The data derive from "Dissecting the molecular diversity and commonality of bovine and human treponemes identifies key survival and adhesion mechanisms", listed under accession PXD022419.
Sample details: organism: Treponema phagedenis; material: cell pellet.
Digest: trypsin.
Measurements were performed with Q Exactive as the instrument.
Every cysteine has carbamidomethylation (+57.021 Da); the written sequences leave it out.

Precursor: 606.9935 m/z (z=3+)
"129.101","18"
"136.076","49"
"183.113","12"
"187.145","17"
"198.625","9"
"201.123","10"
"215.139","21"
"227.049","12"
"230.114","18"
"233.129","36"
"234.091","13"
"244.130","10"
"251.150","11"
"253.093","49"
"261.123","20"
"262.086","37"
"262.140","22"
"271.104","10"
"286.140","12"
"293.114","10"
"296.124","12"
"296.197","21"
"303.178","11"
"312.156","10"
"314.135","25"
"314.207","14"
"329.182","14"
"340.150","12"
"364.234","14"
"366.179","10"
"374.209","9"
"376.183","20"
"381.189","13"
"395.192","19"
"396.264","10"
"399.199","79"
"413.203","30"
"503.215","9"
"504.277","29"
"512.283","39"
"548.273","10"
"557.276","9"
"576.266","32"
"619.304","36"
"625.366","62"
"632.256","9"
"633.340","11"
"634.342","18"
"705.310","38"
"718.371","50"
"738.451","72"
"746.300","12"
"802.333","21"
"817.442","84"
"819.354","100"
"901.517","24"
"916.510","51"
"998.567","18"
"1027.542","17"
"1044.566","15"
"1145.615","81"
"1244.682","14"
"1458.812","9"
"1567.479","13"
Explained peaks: 262.14 y2; 376.18 y3; 504.28 y4; 619.30 y5; 718.37 y6; 817.44 y7; 916.51 y8; 1044.57 y9; 1145.62 y10; 1244.68 y11; 1458.81 y13; 262.09 b2; 129.10 y1-H2O; 244.13 y2-H2O; 1027.54 y9-NH3; 557.28 b5-H2O; 234.09 a2; 296.20 internal VTL-H2O; 314.21 internal VTL; 329.18 internal VTQ
Candidates, best first:
* TCVTLVTQVVVDKNDK [99%]
Calculated monoisotopic mass: 1817.9557 Da | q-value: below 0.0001 | Protein match: Carbamate kinase (yqeA, A0A0B7GV03)